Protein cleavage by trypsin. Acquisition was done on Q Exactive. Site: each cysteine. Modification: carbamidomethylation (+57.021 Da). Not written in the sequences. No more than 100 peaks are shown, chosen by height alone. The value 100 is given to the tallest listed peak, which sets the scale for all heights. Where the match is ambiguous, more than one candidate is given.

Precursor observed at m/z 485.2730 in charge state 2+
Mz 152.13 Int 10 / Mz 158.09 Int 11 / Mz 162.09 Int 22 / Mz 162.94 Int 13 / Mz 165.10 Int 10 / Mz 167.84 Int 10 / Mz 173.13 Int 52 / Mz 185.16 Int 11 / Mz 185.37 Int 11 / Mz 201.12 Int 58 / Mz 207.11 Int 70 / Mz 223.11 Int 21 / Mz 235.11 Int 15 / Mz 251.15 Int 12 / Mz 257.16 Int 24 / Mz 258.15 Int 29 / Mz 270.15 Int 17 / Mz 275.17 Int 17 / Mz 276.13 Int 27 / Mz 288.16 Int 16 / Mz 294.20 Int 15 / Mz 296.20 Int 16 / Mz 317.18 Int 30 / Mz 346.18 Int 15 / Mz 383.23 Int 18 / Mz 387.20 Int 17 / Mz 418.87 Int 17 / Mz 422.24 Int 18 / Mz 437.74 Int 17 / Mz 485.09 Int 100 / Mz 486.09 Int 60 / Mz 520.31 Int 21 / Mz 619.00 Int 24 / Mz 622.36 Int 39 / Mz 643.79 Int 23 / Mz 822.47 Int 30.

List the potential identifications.
FSLSLFQK (confidence 0.99)

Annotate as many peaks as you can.
207.11 a2 | 622.36 y5 | 822.47 y7 | 258.15 y2-NH3 | 257.16 y2-H2O | 422.24 y3 | 270.15 internal SLS-H2O | 275.17 y2 | 288.16 internal SLS | 235.11 b2

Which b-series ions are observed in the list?
b2.

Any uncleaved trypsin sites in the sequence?
Missed cleavages: none.

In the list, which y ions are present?
y2, y3, y5 and y7.